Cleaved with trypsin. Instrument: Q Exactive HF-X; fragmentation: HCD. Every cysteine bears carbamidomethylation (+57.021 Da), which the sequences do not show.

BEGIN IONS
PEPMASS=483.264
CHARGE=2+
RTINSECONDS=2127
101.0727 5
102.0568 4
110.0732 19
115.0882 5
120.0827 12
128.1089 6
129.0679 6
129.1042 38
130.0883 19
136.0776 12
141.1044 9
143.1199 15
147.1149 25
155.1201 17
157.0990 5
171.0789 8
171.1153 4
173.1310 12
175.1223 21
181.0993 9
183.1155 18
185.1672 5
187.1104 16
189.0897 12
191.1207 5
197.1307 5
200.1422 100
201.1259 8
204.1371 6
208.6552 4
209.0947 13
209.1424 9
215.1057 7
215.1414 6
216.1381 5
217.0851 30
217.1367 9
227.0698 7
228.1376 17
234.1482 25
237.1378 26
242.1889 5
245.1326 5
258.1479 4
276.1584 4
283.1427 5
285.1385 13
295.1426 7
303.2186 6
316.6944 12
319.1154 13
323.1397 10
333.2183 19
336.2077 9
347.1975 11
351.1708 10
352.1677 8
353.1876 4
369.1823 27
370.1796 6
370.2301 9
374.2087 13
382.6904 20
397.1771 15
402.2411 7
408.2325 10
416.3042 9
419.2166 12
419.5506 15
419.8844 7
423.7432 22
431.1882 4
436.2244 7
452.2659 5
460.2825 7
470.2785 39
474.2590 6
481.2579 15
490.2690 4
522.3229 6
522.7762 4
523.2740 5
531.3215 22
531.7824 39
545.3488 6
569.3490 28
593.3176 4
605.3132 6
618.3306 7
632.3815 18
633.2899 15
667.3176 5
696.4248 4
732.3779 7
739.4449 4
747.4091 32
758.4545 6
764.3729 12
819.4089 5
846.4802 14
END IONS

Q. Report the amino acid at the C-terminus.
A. Lysine (K).

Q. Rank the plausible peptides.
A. [-17.0265]-QDGLVHVSK
Conf.: almost certain, 99%
Alternative assignments: none close

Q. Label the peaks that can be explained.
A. y4 (470.2785), y1-H2O (129.1042), y5 (569.3490), a4 (369.1823), y2 (234.1482), y1 (147.1149), imm(H) (110.0732), y3 (333.2183), y1-NH3 (130.0883), b4 (397.1771), int. VHV (336.2077), y7^2 (370.2301), b2 (227.0698), b7 (732.3779), p-H2O^2 (474.2590), y4-H2O (452.2659), imm(Q) (101.0727), y2-H2O (216.1381), b8 (819.4089)

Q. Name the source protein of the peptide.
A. RNA helicase transcriptional accessory protein (tex, A0A1D2LP95, Brochothrix thermosphacta), residues 669 to 677.

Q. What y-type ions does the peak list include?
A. y1, y2, y3, y4, y5 and y7.